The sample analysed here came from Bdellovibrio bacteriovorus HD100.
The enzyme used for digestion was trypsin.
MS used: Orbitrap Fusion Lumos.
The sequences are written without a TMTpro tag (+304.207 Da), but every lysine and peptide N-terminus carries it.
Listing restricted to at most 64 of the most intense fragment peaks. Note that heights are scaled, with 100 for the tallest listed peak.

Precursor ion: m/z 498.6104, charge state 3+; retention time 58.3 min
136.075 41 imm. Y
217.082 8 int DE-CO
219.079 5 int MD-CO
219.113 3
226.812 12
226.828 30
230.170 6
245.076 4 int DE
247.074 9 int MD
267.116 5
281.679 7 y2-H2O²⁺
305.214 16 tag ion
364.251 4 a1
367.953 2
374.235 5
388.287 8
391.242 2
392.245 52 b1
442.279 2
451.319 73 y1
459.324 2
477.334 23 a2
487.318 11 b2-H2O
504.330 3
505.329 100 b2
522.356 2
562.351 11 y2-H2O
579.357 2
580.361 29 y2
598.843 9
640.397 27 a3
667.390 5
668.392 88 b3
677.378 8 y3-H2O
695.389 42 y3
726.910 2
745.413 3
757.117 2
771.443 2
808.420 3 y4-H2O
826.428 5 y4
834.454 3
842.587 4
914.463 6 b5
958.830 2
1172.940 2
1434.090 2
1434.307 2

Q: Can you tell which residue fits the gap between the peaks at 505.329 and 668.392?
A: The gap amounts to 163.063; the matching residue is tyrosine (Y) at residue mass 163.063.

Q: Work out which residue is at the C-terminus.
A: K = lysine.

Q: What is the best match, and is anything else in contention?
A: {"SLYMDEK": 0.99}

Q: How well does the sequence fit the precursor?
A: By calculation the m/z is 498.6104, which means an error of +0.1 ppm.

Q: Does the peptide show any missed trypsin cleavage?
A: None.